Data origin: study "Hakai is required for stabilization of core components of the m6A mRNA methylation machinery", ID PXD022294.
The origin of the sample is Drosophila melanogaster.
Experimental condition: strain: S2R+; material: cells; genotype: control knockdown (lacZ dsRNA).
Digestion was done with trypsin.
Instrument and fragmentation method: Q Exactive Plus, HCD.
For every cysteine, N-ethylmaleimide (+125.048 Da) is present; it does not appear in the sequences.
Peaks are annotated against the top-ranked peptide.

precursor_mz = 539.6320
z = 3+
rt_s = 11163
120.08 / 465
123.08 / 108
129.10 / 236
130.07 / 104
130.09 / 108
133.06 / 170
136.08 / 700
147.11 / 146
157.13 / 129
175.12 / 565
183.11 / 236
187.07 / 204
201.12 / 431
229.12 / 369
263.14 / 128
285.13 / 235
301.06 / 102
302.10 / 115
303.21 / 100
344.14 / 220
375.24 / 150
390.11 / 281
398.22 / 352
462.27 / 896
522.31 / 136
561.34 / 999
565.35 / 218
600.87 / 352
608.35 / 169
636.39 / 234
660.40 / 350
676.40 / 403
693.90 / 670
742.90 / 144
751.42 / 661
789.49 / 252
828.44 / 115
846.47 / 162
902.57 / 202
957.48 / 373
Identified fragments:
y1	175.12
y3	375.24
y4	462.27
y5	561.34
y6	660.40
y8	846.47
b2	285.13
b3	398.22
b5	608.35
b7	828.44
b8	957.48
int SL-H2O	183.11
int GE	187.07
int SL	201.12
int EV	229.12
Imm-F	120.08
Imm-Y	136.08
Proposed peptide: FHIPLYGEVVSLSR, 0.99
Theoretical neutral mass: 1615.8722 Da | Share of listed intensity explained: 56% | Backbone bonds with an ion: 10 of 13 | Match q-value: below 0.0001 | Precursor neutral mass: 1615.874 Da | Residues the ladder does not order: F1-H2, P4-L5, L12-S13